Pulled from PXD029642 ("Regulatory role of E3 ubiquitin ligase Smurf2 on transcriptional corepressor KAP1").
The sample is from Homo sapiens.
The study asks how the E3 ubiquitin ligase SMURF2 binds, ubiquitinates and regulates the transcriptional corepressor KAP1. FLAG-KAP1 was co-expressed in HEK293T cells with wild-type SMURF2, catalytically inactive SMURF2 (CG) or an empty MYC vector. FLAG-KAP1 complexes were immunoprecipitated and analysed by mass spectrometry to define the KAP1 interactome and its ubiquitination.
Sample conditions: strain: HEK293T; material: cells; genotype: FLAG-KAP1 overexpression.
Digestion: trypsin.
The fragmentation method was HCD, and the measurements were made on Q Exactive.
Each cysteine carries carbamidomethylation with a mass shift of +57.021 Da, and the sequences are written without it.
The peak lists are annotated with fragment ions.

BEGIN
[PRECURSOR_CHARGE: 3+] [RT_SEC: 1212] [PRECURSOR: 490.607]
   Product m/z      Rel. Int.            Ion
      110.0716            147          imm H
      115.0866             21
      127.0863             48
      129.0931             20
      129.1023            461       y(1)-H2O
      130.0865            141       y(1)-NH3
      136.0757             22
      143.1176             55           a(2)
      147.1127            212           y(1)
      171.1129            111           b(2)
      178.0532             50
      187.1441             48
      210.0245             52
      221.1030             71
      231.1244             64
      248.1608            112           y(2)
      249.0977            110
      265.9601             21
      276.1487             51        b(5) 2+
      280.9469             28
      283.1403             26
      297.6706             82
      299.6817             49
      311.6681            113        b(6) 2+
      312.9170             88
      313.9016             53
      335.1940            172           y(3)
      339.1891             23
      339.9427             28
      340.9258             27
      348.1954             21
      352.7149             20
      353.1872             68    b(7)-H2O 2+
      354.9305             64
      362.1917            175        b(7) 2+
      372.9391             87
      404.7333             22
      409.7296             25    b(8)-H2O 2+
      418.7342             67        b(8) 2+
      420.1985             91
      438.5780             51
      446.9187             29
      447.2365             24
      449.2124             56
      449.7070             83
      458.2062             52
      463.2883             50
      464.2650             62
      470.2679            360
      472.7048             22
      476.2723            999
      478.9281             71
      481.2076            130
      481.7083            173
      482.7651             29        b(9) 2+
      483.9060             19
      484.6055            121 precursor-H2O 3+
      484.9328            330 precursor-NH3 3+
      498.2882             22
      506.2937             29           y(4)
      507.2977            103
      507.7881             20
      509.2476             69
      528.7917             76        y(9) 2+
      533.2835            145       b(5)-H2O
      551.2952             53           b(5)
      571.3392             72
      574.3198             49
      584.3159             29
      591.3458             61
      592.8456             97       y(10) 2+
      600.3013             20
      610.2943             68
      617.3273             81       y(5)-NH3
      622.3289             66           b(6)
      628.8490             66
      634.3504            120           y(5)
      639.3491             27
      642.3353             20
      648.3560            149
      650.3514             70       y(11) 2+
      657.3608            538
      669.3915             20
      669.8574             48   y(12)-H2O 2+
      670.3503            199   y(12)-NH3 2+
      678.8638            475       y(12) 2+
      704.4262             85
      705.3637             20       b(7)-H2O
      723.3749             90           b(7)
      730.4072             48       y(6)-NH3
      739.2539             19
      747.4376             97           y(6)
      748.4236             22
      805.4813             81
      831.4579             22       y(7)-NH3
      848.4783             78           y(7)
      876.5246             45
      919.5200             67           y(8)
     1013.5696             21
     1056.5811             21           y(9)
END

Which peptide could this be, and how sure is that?
LGDKHATLQK(+43.01)STK
Confidence in the match: 90%
Other contenders: n/a

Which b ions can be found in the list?
b2, b5, b6, b7, b8 and b9.

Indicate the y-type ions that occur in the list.
y1, y2, y3, y4, y5, y6, y7, y8, y9, y10, y11 and y12.

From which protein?
Transcription intermediary factor 1-beta (TRIM28, Q13263), residues 263 to 275.

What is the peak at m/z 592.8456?
m/z 592.8456 is y(10) 2+: the last 10 residues (KHATLQKSTK), charge 2+.